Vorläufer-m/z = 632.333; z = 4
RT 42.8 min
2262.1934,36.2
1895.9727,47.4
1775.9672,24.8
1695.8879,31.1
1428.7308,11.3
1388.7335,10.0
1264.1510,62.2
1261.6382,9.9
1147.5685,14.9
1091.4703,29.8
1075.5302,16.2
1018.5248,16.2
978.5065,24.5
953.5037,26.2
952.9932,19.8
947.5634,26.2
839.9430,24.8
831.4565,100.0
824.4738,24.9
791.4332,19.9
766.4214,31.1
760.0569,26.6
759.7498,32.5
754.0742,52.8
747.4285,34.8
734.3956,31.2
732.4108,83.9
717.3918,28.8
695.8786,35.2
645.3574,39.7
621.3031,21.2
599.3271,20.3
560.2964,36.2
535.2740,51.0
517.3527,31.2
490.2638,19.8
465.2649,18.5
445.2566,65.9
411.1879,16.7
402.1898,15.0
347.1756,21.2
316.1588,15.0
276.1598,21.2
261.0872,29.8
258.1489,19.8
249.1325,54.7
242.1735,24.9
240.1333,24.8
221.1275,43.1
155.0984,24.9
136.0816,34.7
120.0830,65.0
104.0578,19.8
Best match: RPSGHLVSILSGGEASFVSSLVNGR
Estimated confidence: 90%
Alternatives: nothing close
Formula: C109H180N34O35
Share of listed intensity explained: 35%
Bonds covered: 7 of 24
Protein: Regenerating islet-derived protein 3-alpha (Reg3a, O09037)
Protein positions: 71-95
Species: Mus musculus
Explained peaks:
- 120.08: immonium F
- 445.26: y4
- 465.26: b9-H2O++
- 535.27: b5
- 560.30: y11-NH3++
- 645.36: y6
- 695.88: b14++
- 732.41: y7
- 747.43: b7
- 831.46: y8
- 839.94: b17-NH3++
- 1695.89: b17

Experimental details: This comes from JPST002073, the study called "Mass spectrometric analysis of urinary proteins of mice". The material is from Mus musculus. Recorded for this sample: material: urine. Digestion: trypsin. Acquisition was done on TripleTOF 5600.